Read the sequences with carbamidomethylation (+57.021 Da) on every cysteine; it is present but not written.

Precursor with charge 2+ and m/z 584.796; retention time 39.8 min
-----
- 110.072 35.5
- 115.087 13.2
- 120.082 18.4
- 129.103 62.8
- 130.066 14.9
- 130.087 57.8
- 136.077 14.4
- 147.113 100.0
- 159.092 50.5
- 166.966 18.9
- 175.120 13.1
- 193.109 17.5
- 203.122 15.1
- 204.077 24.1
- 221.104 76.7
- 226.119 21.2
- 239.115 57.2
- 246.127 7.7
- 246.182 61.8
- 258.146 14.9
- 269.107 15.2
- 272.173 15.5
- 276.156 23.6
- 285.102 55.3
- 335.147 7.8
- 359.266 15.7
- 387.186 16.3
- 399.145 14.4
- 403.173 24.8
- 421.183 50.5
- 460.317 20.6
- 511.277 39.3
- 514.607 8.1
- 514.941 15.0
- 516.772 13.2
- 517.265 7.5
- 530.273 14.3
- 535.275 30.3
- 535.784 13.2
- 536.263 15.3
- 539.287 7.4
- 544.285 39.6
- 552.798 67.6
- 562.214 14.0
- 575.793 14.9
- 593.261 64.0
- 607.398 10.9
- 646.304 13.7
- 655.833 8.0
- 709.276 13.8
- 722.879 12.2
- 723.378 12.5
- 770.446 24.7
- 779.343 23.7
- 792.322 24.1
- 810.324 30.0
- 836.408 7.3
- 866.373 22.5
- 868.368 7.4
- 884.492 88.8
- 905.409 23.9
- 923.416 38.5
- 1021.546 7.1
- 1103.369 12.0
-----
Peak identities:
- y1 +K, 147.113
- y2 +V, 246.182
- y3 +L, 359.266
- y4 +T, 460.317
- y6 +YF, 770.446
- y7 +N, 884.492
- y8 +H, 1021.546
- y8(2+), 511.277
- b2 +M[+15.9949]H, 285.102
- b3 +N, 399.145
- b4 +Y, 562.214
- b5 +F, 709.276
- b6 +T, 810.324
- b7 +L, 923.416
- y1-H2O, 129.103
- y1-NH3, 130.087
- b2-CH4SO, 221.104
- b3-CH4SO, 335.147
- b6-H2O, 792.322
- b7-H2O, 905.409
- precursor-CH4SO(2+), 552.798
- precursor-H2O(2+), 575.793
- imm. H, 110.072
- imm. F, 120.082
- imm. Y, 136.077
Candidate: M[+15.9949]HNYFTLVK, 0.99
Chemical formula: C54H81N13O14S
Calculated monoisotopic mass: 1167.5747 Da
Intensity explained: 55%
Taxon: Homo sapiens
Neutral mass: 1167.577 Da
Order taken from the database: none

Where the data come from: The sample was prepared from Homo sapiens. Peptides were generated by digestion with trypsin. Peptides were fragmented with HCD.